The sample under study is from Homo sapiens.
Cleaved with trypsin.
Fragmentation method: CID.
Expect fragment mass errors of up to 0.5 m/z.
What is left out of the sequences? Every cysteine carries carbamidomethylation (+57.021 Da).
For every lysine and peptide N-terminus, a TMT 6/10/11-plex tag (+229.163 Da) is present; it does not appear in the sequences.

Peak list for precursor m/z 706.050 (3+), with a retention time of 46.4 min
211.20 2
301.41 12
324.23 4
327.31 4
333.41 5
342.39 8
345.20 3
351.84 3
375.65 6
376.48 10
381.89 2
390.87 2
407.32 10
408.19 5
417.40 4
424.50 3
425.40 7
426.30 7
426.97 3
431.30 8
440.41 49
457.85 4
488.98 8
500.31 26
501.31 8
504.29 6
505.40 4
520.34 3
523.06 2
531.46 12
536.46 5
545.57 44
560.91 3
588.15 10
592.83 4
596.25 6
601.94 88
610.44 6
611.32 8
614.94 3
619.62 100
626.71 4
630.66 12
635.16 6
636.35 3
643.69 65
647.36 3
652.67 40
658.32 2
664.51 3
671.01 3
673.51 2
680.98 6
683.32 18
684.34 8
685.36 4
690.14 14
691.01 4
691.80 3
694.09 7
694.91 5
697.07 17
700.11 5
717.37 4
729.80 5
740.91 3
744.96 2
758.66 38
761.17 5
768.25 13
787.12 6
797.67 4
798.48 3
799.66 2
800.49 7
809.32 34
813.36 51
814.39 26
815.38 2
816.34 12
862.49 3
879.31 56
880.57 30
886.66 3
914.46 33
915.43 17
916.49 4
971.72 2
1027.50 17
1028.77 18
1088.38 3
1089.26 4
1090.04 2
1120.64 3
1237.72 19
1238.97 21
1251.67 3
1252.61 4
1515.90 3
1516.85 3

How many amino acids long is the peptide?
A total of 17 residues.

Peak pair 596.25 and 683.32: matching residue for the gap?
The step is 87.07; serine (S) has residue mass 87.03 and matches it.

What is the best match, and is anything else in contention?
DNHSPVPIITPTDPIDR, confident

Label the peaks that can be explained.
  500.31 y4
  813.36 y7
  407.32 y7^2+
  914.46 y8
  457.85 y8^2+
  1027.50 y9
  1237.72 y11
  619.62 y11^2+
  717.37 y13^2+
  886.66 y16^2+
  345.20 b1
  596.25 b3
  683.32 b4
  879.31 b6
  440.41 b6^2+
  488.98 b7^2+
  545.57 b8^2+
  601.94 b9^2+
  652.67 b10^2+
  809.32 b13^2+
  431.30 a2 or b6-18^2+
  501.31 y4 isotope
  684.34 b4 isotope
  814.39 y7 isotope
  915.43 y8 isotope

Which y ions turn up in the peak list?
y4, y7, y8, y9, y11, y13 and y16.

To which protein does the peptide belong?
Acetyl-CoA carboxylase 2 (ACACB, O00763), residues 2016 to 2032.

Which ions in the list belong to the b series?
b1, b3, b4, b6, b7, b8, b9, b10 and b13.